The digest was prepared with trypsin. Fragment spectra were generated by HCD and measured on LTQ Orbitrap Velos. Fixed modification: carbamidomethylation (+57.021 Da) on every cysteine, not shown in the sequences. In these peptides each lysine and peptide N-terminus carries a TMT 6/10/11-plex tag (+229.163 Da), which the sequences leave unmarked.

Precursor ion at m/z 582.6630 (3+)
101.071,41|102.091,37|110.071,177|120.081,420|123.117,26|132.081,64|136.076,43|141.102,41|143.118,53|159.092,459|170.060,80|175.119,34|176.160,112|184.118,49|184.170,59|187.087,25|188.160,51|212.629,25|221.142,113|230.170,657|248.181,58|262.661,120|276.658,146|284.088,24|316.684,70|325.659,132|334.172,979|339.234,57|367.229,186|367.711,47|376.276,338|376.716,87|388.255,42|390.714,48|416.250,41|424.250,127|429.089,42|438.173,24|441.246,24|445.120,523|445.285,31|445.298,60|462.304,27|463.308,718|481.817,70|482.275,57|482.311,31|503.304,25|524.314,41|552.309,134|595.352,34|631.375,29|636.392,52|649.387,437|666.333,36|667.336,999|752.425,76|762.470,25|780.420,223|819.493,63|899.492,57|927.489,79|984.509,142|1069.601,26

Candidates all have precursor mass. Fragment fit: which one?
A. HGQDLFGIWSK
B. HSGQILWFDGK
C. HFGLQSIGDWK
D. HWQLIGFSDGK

HGQDLFGIWSK, candidate A. Number of matched b and y ions: 17 for A, 6 for B, 7 for C and 3 for D.

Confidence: 0.99
Explained peaks:
- y1, 376.28
- y2, 463.31
- y3, 649.39
- y4, 762.47
- y5, 819.49
- b1, 367.23
- b1 2+, 184.12
- b2, 424.25
- b2 2+, 212.63
- b3, 552.31
- b3 2+, 276.66
- b4, 667.34
- b4 2+, 334.17
- b5, 780.42
- b5 2+, 390.71
- b6, 927.49
- b7, 984.51
- y2-H2O, 445.30
- y3-H2O, 631.38
- y3-NH3 2+, 316.68
- b4-NH3 2+, 325.66
- a1, 339.23
- a3, 524.31
- a5, 752.43
- a6, 899.49
- immonium Q, 101.07
- immonium H, 110.07
- immonium F, 120.08
- immonium W, 159.09
- whole tag, 230.17